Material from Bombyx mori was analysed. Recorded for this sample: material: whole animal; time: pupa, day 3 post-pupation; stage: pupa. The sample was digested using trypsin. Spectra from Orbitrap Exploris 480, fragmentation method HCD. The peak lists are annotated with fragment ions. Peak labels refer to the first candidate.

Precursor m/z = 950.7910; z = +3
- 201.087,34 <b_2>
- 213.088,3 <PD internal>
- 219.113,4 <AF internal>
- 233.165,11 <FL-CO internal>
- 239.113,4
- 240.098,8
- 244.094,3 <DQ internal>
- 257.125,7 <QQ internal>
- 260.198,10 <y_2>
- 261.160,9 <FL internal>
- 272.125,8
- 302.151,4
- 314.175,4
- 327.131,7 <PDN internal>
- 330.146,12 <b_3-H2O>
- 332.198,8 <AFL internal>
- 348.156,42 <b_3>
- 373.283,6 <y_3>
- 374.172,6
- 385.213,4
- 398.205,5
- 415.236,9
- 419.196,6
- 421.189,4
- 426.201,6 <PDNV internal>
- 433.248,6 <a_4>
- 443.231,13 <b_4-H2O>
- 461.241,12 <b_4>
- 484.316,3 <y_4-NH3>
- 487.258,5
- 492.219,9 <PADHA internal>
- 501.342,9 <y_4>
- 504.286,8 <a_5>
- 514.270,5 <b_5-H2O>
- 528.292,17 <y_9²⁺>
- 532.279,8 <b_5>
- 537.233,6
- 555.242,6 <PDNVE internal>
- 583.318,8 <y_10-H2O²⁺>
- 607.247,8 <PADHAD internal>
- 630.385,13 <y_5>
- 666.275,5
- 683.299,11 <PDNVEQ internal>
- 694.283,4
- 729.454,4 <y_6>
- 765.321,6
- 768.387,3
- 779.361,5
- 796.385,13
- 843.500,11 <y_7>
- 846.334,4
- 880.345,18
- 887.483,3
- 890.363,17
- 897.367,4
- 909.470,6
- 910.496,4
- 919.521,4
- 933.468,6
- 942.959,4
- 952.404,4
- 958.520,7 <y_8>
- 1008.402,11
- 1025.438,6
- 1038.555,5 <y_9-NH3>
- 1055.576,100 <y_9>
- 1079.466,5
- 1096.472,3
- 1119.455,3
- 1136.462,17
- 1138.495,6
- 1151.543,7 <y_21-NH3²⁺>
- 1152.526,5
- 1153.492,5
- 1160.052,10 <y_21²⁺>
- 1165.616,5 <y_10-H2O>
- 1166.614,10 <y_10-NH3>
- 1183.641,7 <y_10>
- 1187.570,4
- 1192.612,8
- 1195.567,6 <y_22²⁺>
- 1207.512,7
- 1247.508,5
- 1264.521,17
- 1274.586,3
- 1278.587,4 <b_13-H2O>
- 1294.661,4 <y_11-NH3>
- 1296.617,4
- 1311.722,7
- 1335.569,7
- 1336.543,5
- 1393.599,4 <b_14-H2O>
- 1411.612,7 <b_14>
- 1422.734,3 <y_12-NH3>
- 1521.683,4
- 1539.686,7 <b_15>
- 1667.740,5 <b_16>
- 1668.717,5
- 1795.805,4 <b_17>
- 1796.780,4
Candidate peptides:
  EAFLAPADHADSADQQQPDNVEQLIK: secure
Mods: none
Calculated mass: 2849.3468 Da
Intensity explained: 61%
Neutral mass: 2849.351 Da
Stretches of unproven order: E1-A2, P6-D14, I25-K26